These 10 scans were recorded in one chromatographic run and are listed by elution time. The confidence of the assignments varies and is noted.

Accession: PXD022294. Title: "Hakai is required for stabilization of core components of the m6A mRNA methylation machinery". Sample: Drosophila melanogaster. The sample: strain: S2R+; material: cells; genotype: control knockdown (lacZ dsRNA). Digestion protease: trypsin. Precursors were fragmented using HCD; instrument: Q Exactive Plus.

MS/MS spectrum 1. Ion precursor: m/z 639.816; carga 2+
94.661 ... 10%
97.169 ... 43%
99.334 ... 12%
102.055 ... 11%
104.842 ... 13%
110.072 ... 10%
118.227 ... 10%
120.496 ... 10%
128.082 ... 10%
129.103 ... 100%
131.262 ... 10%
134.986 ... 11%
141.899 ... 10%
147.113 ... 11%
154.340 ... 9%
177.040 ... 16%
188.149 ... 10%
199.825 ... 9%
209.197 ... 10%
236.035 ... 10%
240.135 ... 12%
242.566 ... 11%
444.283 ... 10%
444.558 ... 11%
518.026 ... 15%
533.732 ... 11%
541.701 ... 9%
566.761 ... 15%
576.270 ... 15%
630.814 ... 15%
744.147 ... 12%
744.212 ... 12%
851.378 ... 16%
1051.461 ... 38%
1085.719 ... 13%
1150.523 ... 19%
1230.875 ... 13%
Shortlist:
- KVAEGC(+125.05)PGHQK (confidence 0.85)
Molecular formula: C54H87N17O17S
Backbone bonds with an ion: 4 of 10
Fragment matches: 102.055 is imm(E), 110.072 is imm(H), 129.103 is y(1)-H2O, 147.113 is y(1), 566.761 is b(10)^2+, 630.814 is p-H2O^2+, 851.378 is y(7), 1051.461 is y(9), 1150.523 is y(10)

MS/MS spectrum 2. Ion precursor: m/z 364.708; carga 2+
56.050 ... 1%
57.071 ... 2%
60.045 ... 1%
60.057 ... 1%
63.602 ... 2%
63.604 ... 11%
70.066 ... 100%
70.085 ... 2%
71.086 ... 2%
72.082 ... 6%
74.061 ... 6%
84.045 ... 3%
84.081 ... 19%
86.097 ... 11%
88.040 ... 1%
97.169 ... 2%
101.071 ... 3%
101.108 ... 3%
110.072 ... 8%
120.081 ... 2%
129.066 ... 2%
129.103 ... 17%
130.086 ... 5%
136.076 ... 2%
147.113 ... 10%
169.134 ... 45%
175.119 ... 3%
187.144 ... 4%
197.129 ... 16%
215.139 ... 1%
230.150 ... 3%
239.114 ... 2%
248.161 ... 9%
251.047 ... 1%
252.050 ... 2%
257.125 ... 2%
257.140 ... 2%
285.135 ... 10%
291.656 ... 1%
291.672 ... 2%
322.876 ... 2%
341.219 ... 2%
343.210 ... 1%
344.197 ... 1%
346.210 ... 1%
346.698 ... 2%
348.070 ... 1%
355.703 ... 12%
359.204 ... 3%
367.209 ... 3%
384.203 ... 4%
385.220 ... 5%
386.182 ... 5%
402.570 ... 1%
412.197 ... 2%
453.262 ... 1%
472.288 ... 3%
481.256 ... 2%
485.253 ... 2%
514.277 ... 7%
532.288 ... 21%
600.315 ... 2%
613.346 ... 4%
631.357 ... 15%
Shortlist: unknown

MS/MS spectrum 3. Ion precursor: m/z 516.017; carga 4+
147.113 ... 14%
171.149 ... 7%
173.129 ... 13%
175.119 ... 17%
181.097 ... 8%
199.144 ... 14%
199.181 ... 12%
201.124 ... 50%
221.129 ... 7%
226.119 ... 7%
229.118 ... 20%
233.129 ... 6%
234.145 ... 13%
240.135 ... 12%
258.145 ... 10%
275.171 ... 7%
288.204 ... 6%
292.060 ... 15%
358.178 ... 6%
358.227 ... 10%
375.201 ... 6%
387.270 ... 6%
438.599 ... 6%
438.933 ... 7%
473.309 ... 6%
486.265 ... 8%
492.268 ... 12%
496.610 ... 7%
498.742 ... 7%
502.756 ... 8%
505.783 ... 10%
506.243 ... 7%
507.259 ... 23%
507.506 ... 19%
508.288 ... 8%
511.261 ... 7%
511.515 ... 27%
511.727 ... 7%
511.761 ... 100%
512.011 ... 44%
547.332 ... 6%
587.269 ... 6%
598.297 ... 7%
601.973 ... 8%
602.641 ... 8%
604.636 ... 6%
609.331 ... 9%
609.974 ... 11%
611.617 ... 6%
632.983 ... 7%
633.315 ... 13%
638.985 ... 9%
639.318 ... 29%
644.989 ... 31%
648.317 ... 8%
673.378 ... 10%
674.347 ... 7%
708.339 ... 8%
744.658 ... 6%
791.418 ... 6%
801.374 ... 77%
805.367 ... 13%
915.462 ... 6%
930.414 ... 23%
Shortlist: none found

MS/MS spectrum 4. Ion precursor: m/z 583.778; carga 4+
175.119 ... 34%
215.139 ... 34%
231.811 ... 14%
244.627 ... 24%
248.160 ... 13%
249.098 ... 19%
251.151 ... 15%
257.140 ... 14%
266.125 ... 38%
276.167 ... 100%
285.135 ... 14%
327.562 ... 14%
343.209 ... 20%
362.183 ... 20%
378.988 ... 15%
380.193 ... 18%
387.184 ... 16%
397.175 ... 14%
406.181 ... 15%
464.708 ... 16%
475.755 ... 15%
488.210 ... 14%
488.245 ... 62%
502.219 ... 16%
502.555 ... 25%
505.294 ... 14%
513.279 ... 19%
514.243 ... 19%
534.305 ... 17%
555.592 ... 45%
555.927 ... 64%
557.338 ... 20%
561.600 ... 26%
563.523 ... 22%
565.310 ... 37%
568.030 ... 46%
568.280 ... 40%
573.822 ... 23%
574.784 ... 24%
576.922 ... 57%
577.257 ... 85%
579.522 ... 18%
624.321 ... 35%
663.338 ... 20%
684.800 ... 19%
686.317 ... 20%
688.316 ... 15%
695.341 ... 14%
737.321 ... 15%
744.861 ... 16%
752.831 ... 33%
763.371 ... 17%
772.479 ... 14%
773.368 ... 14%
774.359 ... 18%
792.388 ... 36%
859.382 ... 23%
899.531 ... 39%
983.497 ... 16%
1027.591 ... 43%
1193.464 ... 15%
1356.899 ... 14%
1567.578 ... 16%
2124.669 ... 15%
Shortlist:
- RITYEEAM(+15.99)EKYGNDKPDTR (confidence 0.65)
Fragment matches: 175.119 is y(1), 244.627 is y(4)^2+, 276.167 is y(2), 488.245 is y(4), 514.243 is y(13)^3+, 534.305 is b(4), 579.522 is p-NH3^4+, 663.338 is b(5), 686.317 is b(17)^3+, 688.316 is y(17)^3+, 792.388 is b(6)
Looks chimeric with: HQQTITIPAR, charge 2, m/z 582.83; its peaks: 266.125 is b(2), 343.209 is y(3), 557.338 is y(5), 899.531 is y(8), 1027.591 is y(9)

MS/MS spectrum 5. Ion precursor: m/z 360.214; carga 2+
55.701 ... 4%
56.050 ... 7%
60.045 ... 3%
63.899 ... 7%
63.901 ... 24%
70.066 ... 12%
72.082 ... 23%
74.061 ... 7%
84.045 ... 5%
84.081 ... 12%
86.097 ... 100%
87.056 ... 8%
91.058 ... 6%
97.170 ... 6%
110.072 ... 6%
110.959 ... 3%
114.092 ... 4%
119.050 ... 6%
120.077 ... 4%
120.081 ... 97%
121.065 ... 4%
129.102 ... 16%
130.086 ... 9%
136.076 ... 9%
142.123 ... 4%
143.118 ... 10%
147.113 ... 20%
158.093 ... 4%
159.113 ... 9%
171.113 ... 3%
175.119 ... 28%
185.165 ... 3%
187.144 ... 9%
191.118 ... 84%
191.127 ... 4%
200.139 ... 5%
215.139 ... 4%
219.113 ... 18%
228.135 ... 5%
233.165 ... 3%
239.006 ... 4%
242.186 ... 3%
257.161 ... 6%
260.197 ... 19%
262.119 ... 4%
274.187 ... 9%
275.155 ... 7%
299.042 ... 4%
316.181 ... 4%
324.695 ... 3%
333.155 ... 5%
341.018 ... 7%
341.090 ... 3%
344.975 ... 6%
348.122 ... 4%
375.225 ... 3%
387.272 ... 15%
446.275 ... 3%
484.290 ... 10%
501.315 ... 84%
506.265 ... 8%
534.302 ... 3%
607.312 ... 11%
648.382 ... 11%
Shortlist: unassigned

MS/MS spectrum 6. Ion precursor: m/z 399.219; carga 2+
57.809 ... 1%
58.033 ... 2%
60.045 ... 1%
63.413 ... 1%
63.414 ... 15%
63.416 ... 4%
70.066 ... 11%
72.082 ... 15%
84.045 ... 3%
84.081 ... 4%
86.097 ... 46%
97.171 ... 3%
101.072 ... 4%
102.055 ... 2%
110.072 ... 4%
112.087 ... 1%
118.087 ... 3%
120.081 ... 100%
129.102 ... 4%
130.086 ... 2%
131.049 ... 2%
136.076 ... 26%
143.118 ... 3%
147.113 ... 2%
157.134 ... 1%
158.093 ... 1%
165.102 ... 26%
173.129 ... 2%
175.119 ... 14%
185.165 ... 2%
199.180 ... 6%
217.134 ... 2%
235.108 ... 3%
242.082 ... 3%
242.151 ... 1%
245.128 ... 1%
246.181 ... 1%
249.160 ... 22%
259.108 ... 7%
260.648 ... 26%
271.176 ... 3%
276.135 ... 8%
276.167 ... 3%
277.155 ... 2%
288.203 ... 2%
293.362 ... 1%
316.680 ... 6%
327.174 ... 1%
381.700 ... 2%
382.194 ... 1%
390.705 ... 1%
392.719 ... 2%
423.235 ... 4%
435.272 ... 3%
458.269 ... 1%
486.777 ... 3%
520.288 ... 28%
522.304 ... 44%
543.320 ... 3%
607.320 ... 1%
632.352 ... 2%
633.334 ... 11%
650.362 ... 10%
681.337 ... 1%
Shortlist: unassigned

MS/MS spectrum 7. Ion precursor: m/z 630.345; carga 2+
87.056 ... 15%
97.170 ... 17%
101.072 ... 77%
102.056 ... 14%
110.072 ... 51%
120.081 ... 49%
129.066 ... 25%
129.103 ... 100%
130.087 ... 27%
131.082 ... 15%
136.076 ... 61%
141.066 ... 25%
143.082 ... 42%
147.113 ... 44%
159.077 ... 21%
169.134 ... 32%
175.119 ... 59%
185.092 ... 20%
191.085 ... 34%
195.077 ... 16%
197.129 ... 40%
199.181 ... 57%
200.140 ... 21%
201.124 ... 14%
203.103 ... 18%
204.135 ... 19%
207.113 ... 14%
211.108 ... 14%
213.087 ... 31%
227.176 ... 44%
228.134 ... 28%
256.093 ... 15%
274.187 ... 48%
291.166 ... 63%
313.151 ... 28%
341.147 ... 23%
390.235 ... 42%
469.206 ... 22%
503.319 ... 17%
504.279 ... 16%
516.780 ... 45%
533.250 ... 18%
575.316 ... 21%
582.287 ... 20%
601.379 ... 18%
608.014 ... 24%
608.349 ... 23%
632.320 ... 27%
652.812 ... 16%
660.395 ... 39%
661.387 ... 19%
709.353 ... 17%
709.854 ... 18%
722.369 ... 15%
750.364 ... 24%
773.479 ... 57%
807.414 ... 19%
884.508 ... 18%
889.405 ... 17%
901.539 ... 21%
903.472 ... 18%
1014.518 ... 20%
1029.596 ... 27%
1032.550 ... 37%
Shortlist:
- ELLENGTIGSVK (confidence 0.80)
Fragment matches: 87.056 is imm(N), 102.056 is a(1), 129.103 is y(1)-H2O, 130.087 is y(1)-NH3, 147.113 is y(1), 390.235 is y(4), 503.319 is y(5), 661.387 is y(7), 1014.518 is b(10)

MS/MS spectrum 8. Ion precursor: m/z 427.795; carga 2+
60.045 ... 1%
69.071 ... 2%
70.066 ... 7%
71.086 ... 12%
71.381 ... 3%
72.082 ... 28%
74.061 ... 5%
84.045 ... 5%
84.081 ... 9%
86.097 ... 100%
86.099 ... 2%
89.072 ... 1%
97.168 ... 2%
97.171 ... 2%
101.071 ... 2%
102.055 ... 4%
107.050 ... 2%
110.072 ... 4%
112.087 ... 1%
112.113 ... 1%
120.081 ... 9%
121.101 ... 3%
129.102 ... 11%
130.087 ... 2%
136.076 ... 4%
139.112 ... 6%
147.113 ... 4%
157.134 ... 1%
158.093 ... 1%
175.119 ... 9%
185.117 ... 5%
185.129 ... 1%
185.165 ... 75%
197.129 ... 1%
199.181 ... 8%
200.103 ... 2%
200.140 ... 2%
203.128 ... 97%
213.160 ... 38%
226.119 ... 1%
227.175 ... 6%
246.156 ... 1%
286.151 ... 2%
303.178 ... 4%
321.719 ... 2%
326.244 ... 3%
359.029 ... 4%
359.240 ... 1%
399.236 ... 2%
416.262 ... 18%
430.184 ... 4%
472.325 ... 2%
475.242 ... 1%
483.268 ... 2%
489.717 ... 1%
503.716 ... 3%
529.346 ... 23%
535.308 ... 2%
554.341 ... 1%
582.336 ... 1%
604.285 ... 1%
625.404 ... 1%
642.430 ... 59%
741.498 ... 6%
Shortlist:
- LVILLQR (confidence 0.95)
Molecular formula: C40H75N11O9
Backbone bonds with an ion: 6 of 6
Fragment matches: 72.082 is imm(V), 84.045 is imm(Q-NH3), 86.097 is imm(L/I), 101.071 is imm(Q), 112.087 is imm(R-NH3), 158.093 is y(1)-NH3, 175.119 is y(1), 185.165 is a(2), 199.181 is IL-CO internal, 213.160 is b(2), 227.175 is IL internal, 286.151 is y(2)-NH3, 303.178 is y(2), 321.719 is y(5)^2+, 326.244 is b(3), 399.236 is y(3)-NH3, 416.262 is y(3), 529.346 is y(4), 625.404 is y(5)-NH3, 642.430 is y(5), 741.498 is y(6)

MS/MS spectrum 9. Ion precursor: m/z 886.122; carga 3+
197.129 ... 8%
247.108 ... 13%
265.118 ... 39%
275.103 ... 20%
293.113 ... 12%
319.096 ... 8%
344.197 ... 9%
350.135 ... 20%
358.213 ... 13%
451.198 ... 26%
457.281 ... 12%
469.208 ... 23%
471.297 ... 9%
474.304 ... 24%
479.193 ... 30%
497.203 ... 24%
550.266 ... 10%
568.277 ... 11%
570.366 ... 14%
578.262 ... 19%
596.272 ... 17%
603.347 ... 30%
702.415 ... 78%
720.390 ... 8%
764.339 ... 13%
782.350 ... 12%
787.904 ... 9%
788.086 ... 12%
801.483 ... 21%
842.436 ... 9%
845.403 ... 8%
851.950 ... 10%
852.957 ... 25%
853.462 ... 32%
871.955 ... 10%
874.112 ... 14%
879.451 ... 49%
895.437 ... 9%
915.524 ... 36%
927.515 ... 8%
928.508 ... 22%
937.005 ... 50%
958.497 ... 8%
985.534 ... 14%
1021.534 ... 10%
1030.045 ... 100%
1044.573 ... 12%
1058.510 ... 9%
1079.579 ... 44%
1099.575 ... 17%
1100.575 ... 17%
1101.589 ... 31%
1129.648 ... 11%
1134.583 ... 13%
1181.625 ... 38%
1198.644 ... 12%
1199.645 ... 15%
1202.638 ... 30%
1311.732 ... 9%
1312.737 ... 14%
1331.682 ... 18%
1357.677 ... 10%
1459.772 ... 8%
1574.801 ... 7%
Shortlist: none found

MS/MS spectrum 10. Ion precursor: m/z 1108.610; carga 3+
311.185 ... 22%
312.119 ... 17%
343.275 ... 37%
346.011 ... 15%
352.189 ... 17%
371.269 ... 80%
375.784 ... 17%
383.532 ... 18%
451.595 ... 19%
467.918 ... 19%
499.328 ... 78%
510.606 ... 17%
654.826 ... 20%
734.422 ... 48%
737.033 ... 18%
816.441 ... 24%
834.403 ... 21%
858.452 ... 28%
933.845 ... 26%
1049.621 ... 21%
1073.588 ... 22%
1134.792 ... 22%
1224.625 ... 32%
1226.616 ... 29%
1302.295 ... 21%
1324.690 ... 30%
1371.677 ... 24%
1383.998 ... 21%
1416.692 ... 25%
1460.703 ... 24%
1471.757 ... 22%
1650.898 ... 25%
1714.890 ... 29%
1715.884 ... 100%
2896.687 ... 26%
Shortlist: unknown